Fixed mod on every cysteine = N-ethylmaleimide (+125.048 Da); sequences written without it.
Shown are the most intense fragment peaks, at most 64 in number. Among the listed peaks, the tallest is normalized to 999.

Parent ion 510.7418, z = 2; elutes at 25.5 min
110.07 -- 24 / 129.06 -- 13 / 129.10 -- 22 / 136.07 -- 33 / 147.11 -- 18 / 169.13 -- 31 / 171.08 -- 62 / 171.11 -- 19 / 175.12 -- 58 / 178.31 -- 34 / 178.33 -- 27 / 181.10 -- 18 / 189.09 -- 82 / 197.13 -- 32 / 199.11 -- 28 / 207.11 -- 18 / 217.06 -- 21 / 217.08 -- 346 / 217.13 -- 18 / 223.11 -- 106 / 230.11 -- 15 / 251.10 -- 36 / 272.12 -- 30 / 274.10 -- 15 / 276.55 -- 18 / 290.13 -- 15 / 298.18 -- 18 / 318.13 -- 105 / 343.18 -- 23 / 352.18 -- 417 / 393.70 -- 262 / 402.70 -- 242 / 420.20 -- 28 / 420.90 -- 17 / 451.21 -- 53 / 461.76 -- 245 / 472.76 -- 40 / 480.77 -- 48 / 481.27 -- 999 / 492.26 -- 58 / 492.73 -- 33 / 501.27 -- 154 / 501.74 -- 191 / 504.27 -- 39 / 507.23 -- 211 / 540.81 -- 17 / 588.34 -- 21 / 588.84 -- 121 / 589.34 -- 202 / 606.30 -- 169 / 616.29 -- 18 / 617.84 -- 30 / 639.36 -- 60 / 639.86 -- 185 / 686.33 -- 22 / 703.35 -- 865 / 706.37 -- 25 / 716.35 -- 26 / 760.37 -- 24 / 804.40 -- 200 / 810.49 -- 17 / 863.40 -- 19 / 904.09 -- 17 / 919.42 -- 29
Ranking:
1) TDTPVSNMR | confident, 99%
PTMs: none; Chemical formula: C40H69N13O16S; Calculated mass: 1019.4706 Da; Precursor error: -1.5 ppm; Intensity explained: 53%; Specificity: one end was not made by the enzyme; Order not shown by the fragments: T1-D2, N7-M8
Ion assignments:
175.12,y1
420.20,y3
507.23,y4
606.30,y5
703.35,y6
352.18,y6++
804.40,y7
402.70,y7++
217.08,b2
318.13,b3
343.18,y6-H2O++
393.70,y7-H2O++
451.21,y8-H2O++
189.09,a2
290.13,a3
501.74,precursor-H2O++
169.13,int. PV-CO
171.11,int. TP-CO
181.10,int. TP-H2O
197.13,int. PV
199.11,int. TP
298.18,int. TPV

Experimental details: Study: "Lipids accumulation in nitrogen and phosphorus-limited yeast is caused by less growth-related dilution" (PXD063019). The study's record names Yarrowia lipolytica and Rhodotorula toruloides. Sample details: strain: IFO0880; material: cells; method: label-free data-dependent acquisition, Orbitrap Fusion Lumos. The protein sample was treated with trypsin for digestion. Fragmentation used: HCD.